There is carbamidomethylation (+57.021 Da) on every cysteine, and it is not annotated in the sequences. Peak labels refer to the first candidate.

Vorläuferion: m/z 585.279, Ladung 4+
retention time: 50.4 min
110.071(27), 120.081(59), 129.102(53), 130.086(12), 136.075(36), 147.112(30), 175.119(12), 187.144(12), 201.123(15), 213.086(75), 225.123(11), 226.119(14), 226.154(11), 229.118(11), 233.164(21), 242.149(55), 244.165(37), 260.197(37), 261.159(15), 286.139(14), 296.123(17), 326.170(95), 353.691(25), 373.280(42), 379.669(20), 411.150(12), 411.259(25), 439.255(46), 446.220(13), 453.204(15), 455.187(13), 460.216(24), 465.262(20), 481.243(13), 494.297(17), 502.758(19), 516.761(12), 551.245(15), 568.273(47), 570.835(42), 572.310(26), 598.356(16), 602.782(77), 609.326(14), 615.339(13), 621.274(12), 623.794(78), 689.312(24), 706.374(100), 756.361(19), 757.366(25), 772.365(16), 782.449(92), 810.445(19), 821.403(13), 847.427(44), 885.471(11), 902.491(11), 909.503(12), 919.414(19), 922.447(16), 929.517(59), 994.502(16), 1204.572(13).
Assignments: 147.11 [y1 +K]; 260.20 [y2 +L]; 494.30 [y4 +SF]; 609.33 [y5 +D]; 706.37 [y6 +P]; 353.69 [y6^2+]; 821.40 [y7 +D]; 922.45 [y8 +T]; 772.37 [b7]; 919.41 [b8 +F]; 460.22 [b8^2+]; 516.76 [b9^2+ +L]; 1204.57 [b11 +GD]; 602.78 [b11^2+]; 129.10 [y1-H2O]; 130.09 [y1-NH3]; 286.14 [LGD internal]; 120.08 [imm F]
Possible peptides:
1. GRKDEDAFLGDPDTDPDSFLK (prob. 90%)
Modified residues: none
Molecular formula: C101H152N26O38
Calculated monoisotopic mass: 2337.0761 Da
Source protein: Glutathione hydrolase 7 (GGT7, Q9UJ14)
Location: 43-63
Species: Homo sapiens
Neutral mass: 2337.087 Da

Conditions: Biological source: Homo sapiens. Proteolysis was carried out with trypsin. The fragmentation method was HCD.